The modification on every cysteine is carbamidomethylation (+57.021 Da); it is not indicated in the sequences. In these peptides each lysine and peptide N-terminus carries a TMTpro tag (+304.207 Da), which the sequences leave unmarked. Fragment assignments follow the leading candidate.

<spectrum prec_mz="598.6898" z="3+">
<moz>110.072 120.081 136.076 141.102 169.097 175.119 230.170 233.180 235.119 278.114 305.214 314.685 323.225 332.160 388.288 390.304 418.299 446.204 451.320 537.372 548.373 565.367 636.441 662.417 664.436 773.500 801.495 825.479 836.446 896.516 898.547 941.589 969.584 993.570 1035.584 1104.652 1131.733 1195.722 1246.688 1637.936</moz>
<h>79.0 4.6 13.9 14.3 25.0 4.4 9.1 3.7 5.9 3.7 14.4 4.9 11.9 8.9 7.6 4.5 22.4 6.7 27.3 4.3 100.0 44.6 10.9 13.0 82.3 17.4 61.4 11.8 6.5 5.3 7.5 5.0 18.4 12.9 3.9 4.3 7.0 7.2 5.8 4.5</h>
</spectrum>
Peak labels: 451.320 [y(1) +K], 548.373 [y(2) +P], 662.417 [y(3) +N], 825.479 [y(4) +Y], 896.516 [y(5) +A], 993.570 [y(6) +P], 418.299 [b(1) +L], 565.367 [b(2) +F], 664.436 [b(3) +V], 801.495 [b(4) +H], 898.547 [b(5) +P], 969.584 [b(6) +A], 1246.688 [b(8) +YN], 390.304 [a(1)], 537.372 [a(2)], 636.441 [a(3)], 773.500 [a(4)], 941.589 [a(6)], 141.102 [PA-CO internal], 169.097 [PA internal], 235.119 [HP internal], 278.114 [YN internal], 332.160 [PAY internal], 446.204 [PAYN internal], 110.072 [H immonium], 120.081 [F immonium], 136.076 [Y immonium], 305.214 [cleaved tag]
Call: LFVHPAYNPK
Reliability: secure, 99%
Mods: only the fixed ones | Calculated mass: 1793.0485 Da | Precursor mass error: -0.5 ppm | Explained intensity: 89% | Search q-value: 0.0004 | Protein's organism: Python bivittatus | Stretches of unproven order: none

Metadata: Organism of origin: Python bivittatus. Sample conditions: material: heart ventricle tissue; mixed: pooled feeding timepoints (TMT multiplex). The proteins underwent trypsin digestion. Spectra were acquired on Q Exactive HF-X. The peak lists were processed by MaxQuant, which moves fragments of known charge to their 1+ m/z.